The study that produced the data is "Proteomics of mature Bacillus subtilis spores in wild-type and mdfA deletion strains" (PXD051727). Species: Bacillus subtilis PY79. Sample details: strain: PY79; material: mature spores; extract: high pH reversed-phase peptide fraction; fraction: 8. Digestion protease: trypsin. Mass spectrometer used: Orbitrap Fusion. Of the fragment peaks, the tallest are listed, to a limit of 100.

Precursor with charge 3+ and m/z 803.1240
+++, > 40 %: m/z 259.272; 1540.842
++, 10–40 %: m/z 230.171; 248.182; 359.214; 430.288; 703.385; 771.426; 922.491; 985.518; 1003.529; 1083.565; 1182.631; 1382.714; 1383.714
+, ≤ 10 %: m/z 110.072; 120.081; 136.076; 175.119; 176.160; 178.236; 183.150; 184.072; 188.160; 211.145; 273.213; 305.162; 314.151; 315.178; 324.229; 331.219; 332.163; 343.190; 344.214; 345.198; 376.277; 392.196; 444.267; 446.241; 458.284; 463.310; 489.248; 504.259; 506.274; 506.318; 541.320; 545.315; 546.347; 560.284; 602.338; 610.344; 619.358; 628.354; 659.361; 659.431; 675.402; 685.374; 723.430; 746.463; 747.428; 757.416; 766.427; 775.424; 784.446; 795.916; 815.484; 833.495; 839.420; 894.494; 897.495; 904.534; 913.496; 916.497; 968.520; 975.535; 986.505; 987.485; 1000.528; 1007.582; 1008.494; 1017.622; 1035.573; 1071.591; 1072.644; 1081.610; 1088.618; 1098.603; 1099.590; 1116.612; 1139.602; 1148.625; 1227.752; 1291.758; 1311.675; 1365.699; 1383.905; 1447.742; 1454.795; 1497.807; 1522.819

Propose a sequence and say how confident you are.
[TMT6plex]-DVTGTVNSIPLIASSIM[Oxidation]SK[TMT6plex] 0.99

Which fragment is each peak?
cleaved tag (230.171), b8-H2O (985.518), b8 (1003.529), b5 (703.385), y10-CH4SO (1227.752), b7 (916.497), y3-CH4SO (546.347), y7-CH4SO (904.534), b9 (1116.612), y1 (376.277), y6-CH4SO (833.495), y2 (463.310), b4 (602.338), b5-H2O (685.374), b8-NH3 (986.505), y3 (610.344), b6-H2O (784.446), b9-H2O (1098.603), b3 (545.315), a8 (975.535), y5-CH4SO (746.463), y4-CH4SO (659.431), b2 (444.267), a9 (1088.618), y8-CH4SO (1017.622), b9-NH3 (1099.590), y10 (1291.758), b1 (345.198), y6 (897.495), y4 (723.430), y8 (1081.610)
Probable co-eluting peptide: [TMT6plex]-EVM[Oxidation]SFFLPSFR (2+, m/z 802.92): y1 (175.119), b2 (458.284), y4 (506.274), y5 (619.358), y6 (766.427), b5 (839.420), y7 (913.496), y8 (1000.528)